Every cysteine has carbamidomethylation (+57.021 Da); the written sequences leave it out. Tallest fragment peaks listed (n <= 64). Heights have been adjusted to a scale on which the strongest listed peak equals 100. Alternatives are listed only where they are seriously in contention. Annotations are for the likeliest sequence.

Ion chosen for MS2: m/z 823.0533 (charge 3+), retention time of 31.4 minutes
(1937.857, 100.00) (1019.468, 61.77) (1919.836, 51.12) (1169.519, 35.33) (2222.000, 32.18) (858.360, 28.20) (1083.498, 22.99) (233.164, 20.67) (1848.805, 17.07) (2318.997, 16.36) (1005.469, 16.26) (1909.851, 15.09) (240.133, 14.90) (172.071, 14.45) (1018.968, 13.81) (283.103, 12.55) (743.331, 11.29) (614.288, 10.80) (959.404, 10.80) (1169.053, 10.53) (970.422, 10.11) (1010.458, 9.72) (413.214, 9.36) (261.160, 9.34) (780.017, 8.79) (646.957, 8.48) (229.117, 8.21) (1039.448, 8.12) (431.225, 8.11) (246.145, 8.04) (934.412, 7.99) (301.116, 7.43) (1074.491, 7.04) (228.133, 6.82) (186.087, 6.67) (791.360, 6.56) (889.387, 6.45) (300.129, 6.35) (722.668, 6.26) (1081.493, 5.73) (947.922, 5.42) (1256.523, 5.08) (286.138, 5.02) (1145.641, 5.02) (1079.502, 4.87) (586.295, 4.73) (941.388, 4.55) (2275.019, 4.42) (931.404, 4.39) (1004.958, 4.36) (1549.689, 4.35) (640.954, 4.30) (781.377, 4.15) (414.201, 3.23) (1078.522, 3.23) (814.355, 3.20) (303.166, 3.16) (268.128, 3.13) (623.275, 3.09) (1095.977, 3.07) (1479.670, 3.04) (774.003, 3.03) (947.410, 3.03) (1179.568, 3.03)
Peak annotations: 246.145 (y2 +NL), 303.166 (y3 +G), 431.225 (y4 +Q), 261.160 (b2 +FL), 614.288 (b5 +SEH), 743.331 (b6 +E), 858.360 (b7 +D), 959.404 (b8 +T), 1256.523 (b11 +PAE), 1549.689 (b13 +HR), 1937.857 (b17), 1018.968 (b18++ +V), 2222.000 (b20 +QG), 228.133 (y2-H2O), 229.117 (y2-NH3), 286.138 (y3-NH3), 413.214 (y4-H2O), 414.201 (y4-NH3), 941.388 (b8-H2O), 1848.805 (b16-H2O), 1919.836 (b17-H2O), 1010.458 (b18-NH3++), 1074.491 (b19-NH3++), 2318.997 (b21-NH3), 233.164 (a2), 586.295 (a5), 1909.851 (a17), 172.071 (internal-GN), 186.087 (internal-QG), 300.129 (internal-QGN)
First choice: FLSEHEDTPAEHRDTTAVQGNL
Estimated confidence: 99%
Lower-ranked matches: none
Calculated mass: 2466.1411 Da
Error: -1.2 ppm
Intensity explained: 59%
Bond coverage: 11 of 21
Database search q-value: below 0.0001
Protein: Thioredoxin reductase (SMACR_01623, A0A8S9A557)
Location: 313-334
Precursor neutral mass: 2466.138 Da
Order taken from the database: F1-L2, S3-H5, P9-E11, H12-R13, D14-A17, N21-L22

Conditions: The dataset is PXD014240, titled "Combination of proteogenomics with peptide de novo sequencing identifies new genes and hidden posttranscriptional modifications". Sample from Sordaria macrospora. Sample conditions: strain: R19027 (wild type); genotype: wild type; genome: PRJNA391581; material: mycelium; time: 7 days; medium: BMM liquid medium; method: trypsin digestion, pH 8. The sample was digested using trypsin.